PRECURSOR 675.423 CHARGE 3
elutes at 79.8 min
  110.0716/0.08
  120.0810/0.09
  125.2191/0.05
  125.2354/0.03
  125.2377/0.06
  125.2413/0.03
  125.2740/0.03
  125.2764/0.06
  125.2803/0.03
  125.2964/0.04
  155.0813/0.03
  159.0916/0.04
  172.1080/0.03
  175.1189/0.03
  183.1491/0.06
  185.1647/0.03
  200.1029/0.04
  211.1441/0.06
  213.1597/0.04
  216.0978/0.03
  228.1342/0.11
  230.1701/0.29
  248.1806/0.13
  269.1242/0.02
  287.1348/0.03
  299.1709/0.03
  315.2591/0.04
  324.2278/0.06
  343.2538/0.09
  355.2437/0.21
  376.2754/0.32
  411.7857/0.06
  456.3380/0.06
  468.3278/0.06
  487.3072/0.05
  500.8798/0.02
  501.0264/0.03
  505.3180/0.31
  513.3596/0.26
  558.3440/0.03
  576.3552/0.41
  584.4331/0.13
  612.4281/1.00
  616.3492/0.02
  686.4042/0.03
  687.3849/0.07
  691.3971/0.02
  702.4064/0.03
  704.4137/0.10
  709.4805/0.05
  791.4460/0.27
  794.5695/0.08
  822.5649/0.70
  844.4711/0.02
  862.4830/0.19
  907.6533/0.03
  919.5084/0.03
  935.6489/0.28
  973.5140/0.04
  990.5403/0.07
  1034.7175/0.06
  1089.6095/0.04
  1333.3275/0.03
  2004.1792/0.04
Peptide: [TMT6plex]-LLGVPIIVQASQAEK[TMT6plex]
Est. probability: 0.99
Close rivals: none
Mods: a TMT 6/10/11-plex tag on the N-terminus and a TMT 6/10/11-plex tag on K15; Calculated mass: 2023.2447 Da; Share of listed intensity explained: 81%; Backbone bonds with an ion: 14 of 14; Order not shown by the fragments: none
Annotated peaks:
172.11: internal QA-CO
183.15: internal PI-CO
185.16: internal IV-CO
200.10: internal QA
211.14: internal PI
213.16: internal IV
216.10: internal SQ
228.13: internal VQ
230.17: intact tag
269.12: internal QAS-H2O
287.13: internal QAS
299.17: internal VQA
315.26: a1
324.23: internal PII
343.25: b1
376.28: y1
456.34: b2
487.31: y2-H2O
505.32: y2
513.36: b3
558.34: y3-H2O
576.36: y3
584.43: a4
612.43: b4
686.40: y4-H2O
687.38: y4-NH3
704.41: y4
709.48: b5
791.45: y5
794.57: a6
822.56: b6
844.47: y6-H2O
862.48: y6
907.65: a7
935.65: b7
973.51: y7-NH3
990.54: y7
1034.72: b8
1089.61: y8

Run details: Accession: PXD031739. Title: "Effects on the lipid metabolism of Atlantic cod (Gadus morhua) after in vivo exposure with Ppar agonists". Sample: Gadus morhua. Conditions of this sample: material: liver. Digestion: trypsin. The peptide ions were fragmented by HCD; the mass spectrometer was Q Exactive.